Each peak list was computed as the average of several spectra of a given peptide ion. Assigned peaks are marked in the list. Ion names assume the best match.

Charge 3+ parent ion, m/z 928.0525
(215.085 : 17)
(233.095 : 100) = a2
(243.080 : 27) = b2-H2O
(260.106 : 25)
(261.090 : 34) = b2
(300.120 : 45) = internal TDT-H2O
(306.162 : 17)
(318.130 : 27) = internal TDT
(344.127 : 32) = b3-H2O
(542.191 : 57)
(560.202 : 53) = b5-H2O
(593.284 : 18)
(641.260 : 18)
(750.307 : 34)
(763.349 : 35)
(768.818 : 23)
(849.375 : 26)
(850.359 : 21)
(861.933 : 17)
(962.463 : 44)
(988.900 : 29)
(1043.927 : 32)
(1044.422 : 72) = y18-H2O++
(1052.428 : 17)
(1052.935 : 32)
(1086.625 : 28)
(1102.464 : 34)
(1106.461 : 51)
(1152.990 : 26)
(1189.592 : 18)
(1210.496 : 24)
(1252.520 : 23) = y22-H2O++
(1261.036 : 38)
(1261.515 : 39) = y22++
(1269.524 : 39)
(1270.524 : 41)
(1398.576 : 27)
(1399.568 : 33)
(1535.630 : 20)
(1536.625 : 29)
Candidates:
1. EMTDTVQNYYHEYGGNDTCPLCTK, tentative

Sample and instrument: Organism: Escherichia coli. For these spectra the fragmentation method was HCD.